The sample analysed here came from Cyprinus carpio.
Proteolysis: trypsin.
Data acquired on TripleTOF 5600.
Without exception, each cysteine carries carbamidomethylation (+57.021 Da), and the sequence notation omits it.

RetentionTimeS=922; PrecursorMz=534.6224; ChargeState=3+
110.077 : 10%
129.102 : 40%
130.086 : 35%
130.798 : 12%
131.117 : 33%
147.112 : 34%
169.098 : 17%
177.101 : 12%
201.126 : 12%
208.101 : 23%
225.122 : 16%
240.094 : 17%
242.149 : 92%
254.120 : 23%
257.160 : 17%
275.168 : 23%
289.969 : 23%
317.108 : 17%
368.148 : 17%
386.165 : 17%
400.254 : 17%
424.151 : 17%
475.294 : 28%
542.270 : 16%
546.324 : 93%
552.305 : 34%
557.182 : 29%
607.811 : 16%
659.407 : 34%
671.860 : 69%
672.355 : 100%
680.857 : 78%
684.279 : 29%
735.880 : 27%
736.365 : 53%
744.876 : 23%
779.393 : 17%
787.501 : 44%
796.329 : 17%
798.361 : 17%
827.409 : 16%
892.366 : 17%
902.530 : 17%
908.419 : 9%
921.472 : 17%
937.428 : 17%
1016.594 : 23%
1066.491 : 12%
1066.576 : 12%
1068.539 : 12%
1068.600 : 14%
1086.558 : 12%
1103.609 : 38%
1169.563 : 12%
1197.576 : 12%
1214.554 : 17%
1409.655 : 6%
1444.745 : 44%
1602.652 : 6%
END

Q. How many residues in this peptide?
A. The peptide has 14 residues.

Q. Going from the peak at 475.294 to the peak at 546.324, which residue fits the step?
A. Gap of 71.030 observed, consistent with residue mass 71.037 for alanine (A).

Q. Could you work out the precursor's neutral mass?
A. 1600.845 Da, obtained as 3 × (m/z − 1.00728).

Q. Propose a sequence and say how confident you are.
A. {"LQQESNDKIASLQK": "very high"}

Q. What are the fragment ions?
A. 129.10 [y(1)-H2O] | 130.09 [y(1)-NH3] | 147.11 [y(1)] | 225.12 [b(2)-NH3] | 242.15 [b(2)] | 257.16 [y(2)-H2O] | 275.17 [y(2)] | 317.11 [internal SND] | 386.17 [internal QQE] | 400.25 [internal KIAS] | 475.29 [y(4)] | 546.32 [y(5)] | 552.31 [y(10)++] | 607.81 [b(11)++] | 659.41 [y(6)] | 671.86 [y(12)-H2O++] | 672.36 [y(12)-NH3++] | 680.86 [y(12)++] | 735.88 [y(13)-H2O++] | 736.37 [y(13)-NH3++] | 744.88 [y(13)++] | 787.50 [y(7)] | 902.53 [y(8)] | 1086.56 [y(10)-NH3] | 1103.61 [y(10)] | 1197.58 [b(11)-NH3]

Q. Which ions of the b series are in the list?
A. b2 and b11.

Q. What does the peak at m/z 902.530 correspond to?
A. Assignment for m/z 902.530: y(8), i.e. the last 8 residues (DKIASLQK), charge 1+.

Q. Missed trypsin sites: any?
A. The sequence shows 1: after K8.

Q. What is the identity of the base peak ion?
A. Ion y(12)-NH3++ is the peak at m/z 672.355: the last 12 residues (QESNDKIASLQK), charge 2+ after loss of ammonia.